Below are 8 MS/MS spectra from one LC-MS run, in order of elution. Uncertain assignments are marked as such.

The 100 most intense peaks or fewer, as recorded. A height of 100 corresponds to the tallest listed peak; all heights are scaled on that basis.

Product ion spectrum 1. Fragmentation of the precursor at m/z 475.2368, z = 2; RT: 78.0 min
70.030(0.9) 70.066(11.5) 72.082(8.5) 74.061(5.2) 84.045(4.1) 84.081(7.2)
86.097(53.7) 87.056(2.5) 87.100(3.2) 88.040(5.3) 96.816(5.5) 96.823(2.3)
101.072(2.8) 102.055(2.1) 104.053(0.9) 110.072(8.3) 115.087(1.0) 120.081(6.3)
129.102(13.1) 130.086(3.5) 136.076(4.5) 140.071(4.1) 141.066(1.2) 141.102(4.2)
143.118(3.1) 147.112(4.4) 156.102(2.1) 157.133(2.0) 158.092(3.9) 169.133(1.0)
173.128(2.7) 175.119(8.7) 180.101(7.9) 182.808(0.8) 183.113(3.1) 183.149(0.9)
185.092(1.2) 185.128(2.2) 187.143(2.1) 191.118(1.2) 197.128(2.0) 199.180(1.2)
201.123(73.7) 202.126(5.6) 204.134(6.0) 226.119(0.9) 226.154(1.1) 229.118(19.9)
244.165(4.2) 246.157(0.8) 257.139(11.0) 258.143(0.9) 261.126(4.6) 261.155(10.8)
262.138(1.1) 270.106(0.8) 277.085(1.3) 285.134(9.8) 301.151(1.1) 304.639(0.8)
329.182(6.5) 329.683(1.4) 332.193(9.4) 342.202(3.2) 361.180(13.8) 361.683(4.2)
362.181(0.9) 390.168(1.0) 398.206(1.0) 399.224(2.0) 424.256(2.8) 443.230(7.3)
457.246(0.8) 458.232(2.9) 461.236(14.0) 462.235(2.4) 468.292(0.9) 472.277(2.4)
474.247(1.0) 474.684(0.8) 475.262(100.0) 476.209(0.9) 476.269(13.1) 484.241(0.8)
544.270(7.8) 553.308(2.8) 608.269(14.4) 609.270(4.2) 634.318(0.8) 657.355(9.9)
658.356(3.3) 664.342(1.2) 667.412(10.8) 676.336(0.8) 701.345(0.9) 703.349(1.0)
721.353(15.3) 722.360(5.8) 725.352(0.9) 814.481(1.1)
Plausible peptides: unidentified

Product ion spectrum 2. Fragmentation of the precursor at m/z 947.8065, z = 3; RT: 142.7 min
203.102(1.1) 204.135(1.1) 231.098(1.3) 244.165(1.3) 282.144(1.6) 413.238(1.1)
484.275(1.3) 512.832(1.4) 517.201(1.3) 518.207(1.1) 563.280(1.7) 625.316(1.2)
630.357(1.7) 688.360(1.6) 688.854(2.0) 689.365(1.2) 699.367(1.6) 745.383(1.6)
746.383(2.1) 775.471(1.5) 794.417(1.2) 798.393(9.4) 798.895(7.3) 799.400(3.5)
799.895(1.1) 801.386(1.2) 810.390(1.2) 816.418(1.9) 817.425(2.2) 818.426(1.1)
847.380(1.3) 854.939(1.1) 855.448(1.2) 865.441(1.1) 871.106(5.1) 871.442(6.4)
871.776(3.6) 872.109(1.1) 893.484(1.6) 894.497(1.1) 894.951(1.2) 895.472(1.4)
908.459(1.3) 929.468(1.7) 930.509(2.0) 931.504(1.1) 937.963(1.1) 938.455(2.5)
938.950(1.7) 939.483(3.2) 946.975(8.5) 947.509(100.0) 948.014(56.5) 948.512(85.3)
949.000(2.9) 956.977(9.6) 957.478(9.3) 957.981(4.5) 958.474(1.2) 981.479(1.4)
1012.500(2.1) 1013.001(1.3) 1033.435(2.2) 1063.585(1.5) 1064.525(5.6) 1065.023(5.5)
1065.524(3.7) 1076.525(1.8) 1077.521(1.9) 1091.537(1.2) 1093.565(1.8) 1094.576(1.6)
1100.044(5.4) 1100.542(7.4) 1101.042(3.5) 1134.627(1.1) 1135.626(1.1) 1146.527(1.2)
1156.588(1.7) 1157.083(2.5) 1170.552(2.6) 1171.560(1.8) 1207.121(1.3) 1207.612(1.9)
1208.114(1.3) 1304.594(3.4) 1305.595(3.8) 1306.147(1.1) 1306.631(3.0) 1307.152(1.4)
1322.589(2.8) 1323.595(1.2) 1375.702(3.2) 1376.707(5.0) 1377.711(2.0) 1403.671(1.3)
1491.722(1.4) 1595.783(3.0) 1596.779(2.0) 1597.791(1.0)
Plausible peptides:
* TEPTTLASQPNVDTS[Formyl]HAAVVVQQTYR, probability 0.55
* TEPTTLASQPNVDT[Formyl]SHAAVVVQQTYR, probability 0.30
The doubt is over which residue is modified.
Assigned peaks (first sequence): a2 at 203.102, b2 at 231.098, internal PTTL at 413.238, internal PTTLA at 484.275, b6-H2O at 625.316, y6 at 794.417, y24+++ at 871.106, y24+++ isotope at 871.442, y24+++ 2nd isotope at 871.776, y24+++ 3rd isotope at 872.109, y7 at 893.484, y16++ at 908.459, b9 at 929.468, y17++ at 956.977, y17++ isotope at 957.478, y17++ 2nd isotope at 957.981, y18-NH3++ at 1012.500, y18-NH3++ isotope at 1013.001, y9 at 1063.585, y19++ at 1064.525, y19++ isotope at 1065.023, y19++ 2nd isotope at 1065.524, y20-NH3++ at 1091.537, y20++ at 1100.044, y20++ isotope at 1100.542, y20++ 2nd isotope at 1101.042, y10 at 1134.627, y10 isotope at 1135.626, y21++ at 1156.588, y21++ isotope at 1157.083, y22++ at 1207.121, y22++ isotope at 1207.612, y22++ 2nd isotope at 1208.114, y24++ at 1306.147

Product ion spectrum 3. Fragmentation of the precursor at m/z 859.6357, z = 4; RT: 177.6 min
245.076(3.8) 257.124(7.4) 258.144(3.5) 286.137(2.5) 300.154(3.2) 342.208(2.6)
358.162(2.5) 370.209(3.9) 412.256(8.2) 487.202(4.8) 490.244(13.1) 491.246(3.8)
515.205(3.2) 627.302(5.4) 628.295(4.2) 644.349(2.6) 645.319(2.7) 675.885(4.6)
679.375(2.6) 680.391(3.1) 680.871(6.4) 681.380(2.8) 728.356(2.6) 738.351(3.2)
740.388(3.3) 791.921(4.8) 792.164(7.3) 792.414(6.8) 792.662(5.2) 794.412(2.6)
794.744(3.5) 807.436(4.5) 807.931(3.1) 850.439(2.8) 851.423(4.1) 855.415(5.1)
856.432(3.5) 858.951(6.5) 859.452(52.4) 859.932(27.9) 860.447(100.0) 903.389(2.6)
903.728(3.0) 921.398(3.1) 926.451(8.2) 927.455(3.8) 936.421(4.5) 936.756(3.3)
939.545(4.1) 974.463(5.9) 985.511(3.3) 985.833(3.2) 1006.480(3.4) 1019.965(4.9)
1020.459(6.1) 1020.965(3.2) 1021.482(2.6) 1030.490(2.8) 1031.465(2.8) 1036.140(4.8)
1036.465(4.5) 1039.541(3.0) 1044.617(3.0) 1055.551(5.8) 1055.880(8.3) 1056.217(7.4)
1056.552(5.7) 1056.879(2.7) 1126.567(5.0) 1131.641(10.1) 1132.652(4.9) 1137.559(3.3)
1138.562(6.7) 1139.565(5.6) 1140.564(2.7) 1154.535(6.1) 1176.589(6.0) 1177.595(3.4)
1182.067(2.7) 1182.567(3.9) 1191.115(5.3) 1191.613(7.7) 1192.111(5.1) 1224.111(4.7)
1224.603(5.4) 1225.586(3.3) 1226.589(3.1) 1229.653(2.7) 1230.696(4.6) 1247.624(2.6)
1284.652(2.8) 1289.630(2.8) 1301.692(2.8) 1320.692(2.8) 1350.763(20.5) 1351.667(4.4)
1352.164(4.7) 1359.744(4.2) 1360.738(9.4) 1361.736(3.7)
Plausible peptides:
* DNVDALVDYM[Oxidation]KDPTSYDGEYSIADLHPSMR as its M+2 isotope, probability 0.98
Calculated monoisotopic mass: 3432.5126 Da
Assigned peaks: y4 at 490.244, y4 isotope at 491.246, b5 at 515.205, y5 at 627.302, b6 at 628.295, y11++ at 645.319, y13++ at 738.351, y6 at 740.388, y7 at 855.415, y8 at 926.451, y8 isotope at 927.455, y18++ at 1019.965, y18++ isotope at 1020.459, y18++ 2nd isotope at 1020.965, y9 at 1039.541, y10 at 1126.567, y11 at 1289.630

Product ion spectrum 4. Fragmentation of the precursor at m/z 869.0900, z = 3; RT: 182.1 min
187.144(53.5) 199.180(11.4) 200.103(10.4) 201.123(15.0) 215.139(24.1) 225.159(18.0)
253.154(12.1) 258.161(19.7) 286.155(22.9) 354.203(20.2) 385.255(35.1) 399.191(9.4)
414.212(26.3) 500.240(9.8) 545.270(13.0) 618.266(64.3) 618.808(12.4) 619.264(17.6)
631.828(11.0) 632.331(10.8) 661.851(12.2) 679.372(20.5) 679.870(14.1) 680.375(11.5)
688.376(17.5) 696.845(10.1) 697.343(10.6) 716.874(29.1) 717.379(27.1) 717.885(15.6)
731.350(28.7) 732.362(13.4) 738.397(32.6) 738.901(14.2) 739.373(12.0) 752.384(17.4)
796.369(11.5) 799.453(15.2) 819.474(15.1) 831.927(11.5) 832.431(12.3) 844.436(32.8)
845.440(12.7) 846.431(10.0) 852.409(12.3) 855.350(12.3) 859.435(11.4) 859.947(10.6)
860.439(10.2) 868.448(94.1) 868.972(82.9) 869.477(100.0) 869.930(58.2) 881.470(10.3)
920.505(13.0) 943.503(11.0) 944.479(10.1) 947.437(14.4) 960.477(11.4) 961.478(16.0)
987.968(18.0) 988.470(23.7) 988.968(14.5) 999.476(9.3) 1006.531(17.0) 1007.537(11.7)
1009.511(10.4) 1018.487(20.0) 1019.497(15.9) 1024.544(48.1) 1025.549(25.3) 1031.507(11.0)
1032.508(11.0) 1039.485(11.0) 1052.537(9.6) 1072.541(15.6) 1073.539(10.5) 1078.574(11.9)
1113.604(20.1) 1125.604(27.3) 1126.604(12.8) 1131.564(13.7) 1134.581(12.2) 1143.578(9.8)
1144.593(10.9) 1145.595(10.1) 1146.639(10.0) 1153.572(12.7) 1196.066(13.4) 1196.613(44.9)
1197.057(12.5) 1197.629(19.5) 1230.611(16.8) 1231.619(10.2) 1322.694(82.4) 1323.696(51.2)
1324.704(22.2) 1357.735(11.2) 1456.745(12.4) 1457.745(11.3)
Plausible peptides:
* TISTDISNADS[Formyl]DPNPHIWLDPIR, probability 0.20
* TISTDIS[Formyl]NADSDPNPHIWLDPIR, probability 0.20
* another sequence or form, probability 0.60
The doubt is over which residue is modified.
Assigned peaks (first sequence): a2 at 187.144, b2 at 215.139, y3 at 385.255, y11++ at 679.372, y11++ isotope at 679.870, y11++ 2nd isotope at 680.375, y17++ at 987.968, y17++ isotope at 988.470, y17++ 2nd isotope at 988.968, y9 at 1146.639, y21++ at 1196.066, y11 at 1357.735

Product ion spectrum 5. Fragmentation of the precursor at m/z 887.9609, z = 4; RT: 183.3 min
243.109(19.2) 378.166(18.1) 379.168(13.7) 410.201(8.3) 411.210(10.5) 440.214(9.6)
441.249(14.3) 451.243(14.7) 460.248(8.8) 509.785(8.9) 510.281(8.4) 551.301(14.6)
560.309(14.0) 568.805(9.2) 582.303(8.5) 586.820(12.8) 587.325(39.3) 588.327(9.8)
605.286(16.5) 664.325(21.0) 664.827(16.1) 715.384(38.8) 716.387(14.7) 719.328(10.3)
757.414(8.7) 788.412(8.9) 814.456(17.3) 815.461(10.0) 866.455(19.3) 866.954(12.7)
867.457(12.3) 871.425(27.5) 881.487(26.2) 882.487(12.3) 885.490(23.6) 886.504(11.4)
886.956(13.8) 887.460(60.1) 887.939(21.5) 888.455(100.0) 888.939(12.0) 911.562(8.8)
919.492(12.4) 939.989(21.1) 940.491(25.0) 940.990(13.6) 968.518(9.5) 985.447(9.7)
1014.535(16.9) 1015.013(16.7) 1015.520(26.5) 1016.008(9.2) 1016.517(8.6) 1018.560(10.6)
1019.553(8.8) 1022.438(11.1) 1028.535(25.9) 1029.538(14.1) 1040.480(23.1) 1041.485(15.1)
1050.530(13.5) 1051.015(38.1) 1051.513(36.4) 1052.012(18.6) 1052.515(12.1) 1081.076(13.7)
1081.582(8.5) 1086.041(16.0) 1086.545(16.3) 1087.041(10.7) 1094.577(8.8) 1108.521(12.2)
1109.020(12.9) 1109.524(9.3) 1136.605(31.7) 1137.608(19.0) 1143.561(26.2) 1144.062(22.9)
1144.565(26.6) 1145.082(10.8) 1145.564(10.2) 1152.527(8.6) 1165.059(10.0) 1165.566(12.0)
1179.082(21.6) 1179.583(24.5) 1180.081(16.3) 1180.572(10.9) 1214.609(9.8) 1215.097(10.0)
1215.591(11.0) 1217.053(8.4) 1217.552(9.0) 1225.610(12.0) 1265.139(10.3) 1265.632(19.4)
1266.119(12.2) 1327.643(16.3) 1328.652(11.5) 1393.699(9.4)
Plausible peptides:
* NLPGQAVM[Oxidation]APVMPAPVAAAVAPAAAEPASPPPAATATR as its M+1 isotope, probability 0.65
* NLP[Oxidation]GQAVMAPVMPAPVAAAVAPAAAEPASPPPAATATR as its M+1 isotope, probability 0.20
The doubt is over which residue is modified.
Assigned peaks (first sequence): y9++ at 441.249, y12++ at 568.805, y17++ at 788.412, y9 at 881.487, y9 isotope at 882.487, y10 at 968.518, b11 at 1094.577, y12 at 1136.605, y12 isotope at 1137.608, b12 at 1225.610, y13 at 1265.632, b14 at 1393.699

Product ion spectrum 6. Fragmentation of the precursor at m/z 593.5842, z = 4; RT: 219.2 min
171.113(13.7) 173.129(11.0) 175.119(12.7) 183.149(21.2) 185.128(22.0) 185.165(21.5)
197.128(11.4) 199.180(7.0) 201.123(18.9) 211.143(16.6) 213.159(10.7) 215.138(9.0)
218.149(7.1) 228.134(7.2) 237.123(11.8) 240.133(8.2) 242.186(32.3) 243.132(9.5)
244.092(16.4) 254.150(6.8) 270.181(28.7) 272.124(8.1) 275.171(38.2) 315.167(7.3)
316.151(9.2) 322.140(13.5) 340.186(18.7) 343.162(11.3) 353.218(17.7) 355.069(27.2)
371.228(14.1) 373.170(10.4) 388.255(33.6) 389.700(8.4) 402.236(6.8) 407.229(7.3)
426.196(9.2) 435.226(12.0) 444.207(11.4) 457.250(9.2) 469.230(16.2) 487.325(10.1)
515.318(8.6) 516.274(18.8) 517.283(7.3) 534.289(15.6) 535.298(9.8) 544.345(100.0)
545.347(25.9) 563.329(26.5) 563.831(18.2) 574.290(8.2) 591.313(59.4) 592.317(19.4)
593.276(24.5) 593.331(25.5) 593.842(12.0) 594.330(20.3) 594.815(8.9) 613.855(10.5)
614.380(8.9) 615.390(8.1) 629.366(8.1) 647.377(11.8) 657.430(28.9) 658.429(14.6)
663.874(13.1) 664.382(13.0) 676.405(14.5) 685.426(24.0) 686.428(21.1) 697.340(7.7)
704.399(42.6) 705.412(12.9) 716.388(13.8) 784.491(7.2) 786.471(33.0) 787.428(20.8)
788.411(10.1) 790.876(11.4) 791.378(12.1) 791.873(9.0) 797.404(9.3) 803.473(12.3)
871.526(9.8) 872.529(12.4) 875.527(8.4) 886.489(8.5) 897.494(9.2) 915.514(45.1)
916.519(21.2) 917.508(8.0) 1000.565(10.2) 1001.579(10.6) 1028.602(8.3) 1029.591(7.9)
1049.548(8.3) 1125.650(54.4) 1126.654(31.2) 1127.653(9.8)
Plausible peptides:
* [Carbamidomethyl]-LVTYGIVAGDVTPIEEIGVIGAK, probability 0.90
Calculated monoisotopic mass: 2370.3046 Da
Assigned peaks: b1 at 171.113, internal PI-CO at 183.149, internal IV-CO at 185.165, y2-NH3 at 201.123, internal PI at 211.143, internal IV at 213.159, internal IE-CO at 215.138, y2 at 218.149, internal VAG at 228.134, a2 at 242.186, internal IE at 243.132, internal AGD at 244.092, b2 at 270.181, internal GDV at 272.124, y3 at 275.171, internal DVT at 316.151, internal TYG at 322.140, internal PIE at 340.186, internal VAGD at 343.162, b3-H2O at 353.218, b3 at 371.228, internal GDVT at 373.170, y4 at 388.255, internal TYGI at 435.226, internal PIEE at 469.230, y5 at 487.325, b4 at 534.289, y6 at 544.345, y6 isotope at 545.347, y11++ at 563.329, y11++ isotope at 563.831, b5 at 591.313, b5 isotope at 592.317, y12++ at 613.855, y7 at 657.430, y7 isotope at 658.429, a6 at 676.405, b6 at 704.399, y8 at 786.471, b7 at 803.473, y9 at 915.514, y9 isotope at 916.519, y10 at 1028.602, y11 at 1125.650, y11 isotope at 1126.654, y11 2nd isotope at 1127.653

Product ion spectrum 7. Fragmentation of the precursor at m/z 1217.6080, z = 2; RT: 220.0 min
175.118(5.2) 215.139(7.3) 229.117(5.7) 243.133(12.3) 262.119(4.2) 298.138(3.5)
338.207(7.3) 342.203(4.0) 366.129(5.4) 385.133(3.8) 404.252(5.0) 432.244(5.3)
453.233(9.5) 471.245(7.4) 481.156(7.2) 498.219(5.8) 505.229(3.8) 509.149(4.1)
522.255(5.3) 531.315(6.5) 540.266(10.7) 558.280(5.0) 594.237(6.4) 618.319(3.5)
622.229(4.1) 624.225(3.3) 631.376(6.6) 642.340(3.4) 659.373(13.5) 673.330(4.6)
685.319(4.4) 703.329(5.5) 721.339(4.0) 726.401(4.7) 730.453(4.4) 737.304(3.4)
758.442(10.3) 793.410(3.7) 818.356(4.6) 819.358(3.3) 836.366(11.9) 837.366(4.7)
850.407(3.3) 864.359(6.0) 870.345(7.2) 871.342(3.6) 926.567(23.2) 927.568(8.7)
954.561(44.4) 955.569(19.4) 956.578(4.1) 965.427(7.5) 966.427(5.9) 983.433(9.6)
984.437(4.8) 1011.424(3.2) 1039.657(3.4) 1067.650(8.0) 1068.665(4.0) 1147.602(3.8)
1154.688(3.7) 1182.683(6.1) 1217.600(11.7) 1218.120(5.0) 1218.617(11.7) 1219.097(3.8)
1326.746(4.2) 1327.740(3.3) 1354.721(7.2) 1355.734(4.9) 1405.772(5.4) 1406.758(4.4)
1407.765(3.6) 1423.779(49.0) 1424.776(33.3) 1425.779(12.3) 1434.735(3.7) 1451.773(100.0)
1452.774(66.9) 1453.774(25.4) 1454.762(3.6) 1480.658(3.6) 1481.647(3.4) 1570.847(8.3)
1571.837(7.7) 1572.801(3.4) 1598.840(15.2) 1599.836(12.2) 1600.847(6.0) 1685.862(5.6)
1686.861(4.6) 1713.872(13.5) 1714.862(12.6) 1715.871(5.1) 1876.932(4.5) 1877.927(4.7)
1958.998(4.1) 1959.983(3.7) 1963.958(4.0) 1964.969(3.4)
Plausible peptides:
* ELLDSYDFPGDDIPVVQVS[Formyl]GLK, probability 0.90
Calculated monoisotopic mass: 2433.1951 Da
Assigned peaks: a2 at 215.139, internal LD at 229.117, b2 at 243.133, b3-H2O at 338.207, internal LLD at 342.203, internal DSY at 366.129, internal PGDD at 385.133, y4 at 432.244, b4-H2O at 453.233, b4 at 471.245, internal DSYD at 481.156, internal PGDDI at 498.219, y5 at 531.315, b5-H2O at 540.266, b5 at 558.280, y6-NH3 at 642.340, y6 at 659.373, b6-H2O at 703.329, b6 at 721.339, y14++ at 726.401, y7 at 758.442, b7-H2O at 818.356, b7-H2O isotope at 819.358, b7 at 836.366, b7 isotope at 837.366, y9 at 954.561, y9 isotope at 955.569, y9 2nd isotope at 956.578, b8-H2O at 965.427, b8-H2O isotope at 966.427, b8 at 983.433, b8 isotope at 984.437, y10 at 1067.650, y11 at 1182.683, precursor++ at 1217.600, y13 at 1354.721, y13 isotope at 1355.734, y14-NH3 at 1434.735, y14 at 1451.773, y14 isotope at 1452.774, y14 2nd isotope at 1453.774, b13 at 1480.658, y15 at 1598.840, y15 isotope at 1599.836, y15 2nd isotope at 1600.847, y16 at 1713.872, y16 isotope at 1714.862, y16 2nd isotope at 1715.871, y17 at 1876.932, y17 isotope at 1877.927, y18 at 1963.958, y18 isotope at 1964.969

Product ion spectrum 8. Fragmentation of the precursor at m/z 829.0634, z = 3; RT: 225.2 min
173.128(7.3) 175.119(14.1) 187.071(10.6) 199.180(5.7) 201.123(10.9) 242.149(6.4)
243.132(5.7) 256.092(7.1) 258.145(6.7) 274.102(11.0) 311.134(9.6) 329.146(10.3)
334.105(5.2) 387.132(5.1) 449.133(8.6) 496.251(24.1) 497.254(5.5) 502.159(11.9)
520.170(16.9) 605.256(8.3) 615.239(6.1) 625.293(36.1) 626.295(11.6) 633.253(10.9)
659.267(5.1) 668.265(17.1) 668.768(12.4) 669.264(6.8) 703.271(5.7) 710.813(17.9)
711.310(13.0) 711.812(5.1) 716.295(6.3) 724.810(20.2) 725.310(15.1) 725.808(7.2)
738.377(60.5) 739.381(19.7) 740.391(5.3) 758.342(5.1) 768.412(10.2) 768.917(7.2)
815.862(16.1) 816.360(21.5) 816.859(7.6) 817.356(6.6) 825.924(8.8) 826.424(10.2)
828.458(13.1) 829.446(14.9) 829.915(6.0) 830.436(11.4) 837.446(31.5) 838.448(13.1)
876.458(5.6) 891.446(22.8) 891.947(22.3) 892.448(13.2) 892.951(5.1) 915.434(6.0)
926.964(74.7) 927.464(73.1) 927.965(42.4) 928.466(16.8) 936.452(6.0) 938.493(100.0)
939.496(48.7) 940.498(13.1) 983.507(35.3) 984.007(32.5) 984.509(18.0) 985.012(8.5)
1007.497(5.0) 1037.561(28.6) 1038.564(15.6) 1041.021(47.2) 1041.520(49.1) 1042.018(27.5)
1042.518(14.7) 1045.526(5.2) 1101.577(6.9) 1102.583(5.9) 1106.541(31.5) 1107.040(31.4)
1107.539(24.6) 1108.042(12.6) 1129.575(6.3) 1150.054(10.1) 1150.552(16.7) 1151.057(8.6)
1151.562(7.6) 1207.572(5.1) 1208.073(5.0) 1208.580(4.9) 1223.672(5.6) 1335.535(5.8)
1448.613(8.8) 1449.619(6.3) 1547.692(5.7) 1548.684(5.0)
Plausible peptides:
* AN[Deamidated]SMDIAMDRDNLVTVIESAYR, probability 0.98
Calculated monoisotopic mass: 2484.1625 Da
Assigned peaks: internal VT-CO at 173.128, y1 at 175.119, b2 at 187.071, internal VT at 201.123, internal IE at 243.132, b3-H2O at 256.092, b3 at 274.102, internal N[Deamidated]SM at 334.105, b4-H2O at 387.132, internal N[Deamidated]SMD at 449.133, y4 at 496.251, y4 isotope at 497.254, b5-H2O at 502.159, b5 at 520.170, a6 at 605.256, b6-H2O at 615.239, y5 at 625.293, y5 isotope at 626.295, b6 at 633.253, b12-H2O++ at 659.267, b12++ at 668.265, b12++ isotope at 668.768, b12++ 2nd isotope at 669.264, b13-NH3++ at 716.295, b13++ at 724.810, b13++ isotope at 725.310, b13++ 2nd isotope at 725.808, y6 at 738.377, y6 isotope at 739.381, y6 2nd isotope at 740.391, y13++ at 768.412, y13++ isotope at 768.917, b15-H2O++ at 815.862, b15-NH3++ at 816.360, b15-NH3++ isotope at 816.859, b15-NH3++ 2nd isotope at 817.356, y14++ at 825.924, y14++ isotope at 826.424, y7 at 837.446, y7 isotope at 838.448, y15++ at 891.446, y15++ isotope at 891.947, y15++ 2nd isotope at 892.448, y15++ 3rd isotope at 892.951, y16++ at 926.964, y16++ isotope at 927.464, y16++ 2nd isotope at 927.965, y16++ 3rd isotope at 928.466, y8 at 938.493, y8 isotope at 939.496, y8 2nd isotope at 940.498, y17++ at 983.507, y17++ isotope at 984.007, y17++ 2nd isotope at 984.509, y17++ 3rd isotope at 985.012, y9 at 1037.561, y9 isotope at 1038.564, y18++ at 1041.021, y18++ isotope at 1041.520, y18++ 2nd isotope at 1042.018, y18++ 3rd isotope at 1042.518, y19++ at 1106.541, y19++ isotope at 1107.040, y19++ 2nd isotope at 1107.539, y19++ 3rd isotope at 1108.042, y20++ at 1150.054, y20++ isotope at 1150.552, y20++ 2nd isotope at 1151.057, y20++ 3rd isotope at 1151.562, y21++ at 1207.572, y21++ isotope at 1208.073, y21++ 2nd isotope at 1208.580, b12 at 1335.535, b13 at 1448.613, b13 isotope at 1449.619, b14 at 1547.692, b14 isotope at 1548.684

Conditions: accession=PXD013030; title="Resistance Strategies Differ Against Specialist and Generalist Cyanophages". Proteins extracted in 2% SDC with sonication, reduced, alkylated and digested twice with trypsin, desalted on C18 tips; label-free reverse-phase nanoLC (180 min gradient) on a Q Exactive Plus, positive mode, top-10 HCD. Sample conditions: organism: Synechococcus; treatment: cyanophage infection. Protease: trypsin. Precursors were fragmented using HCD.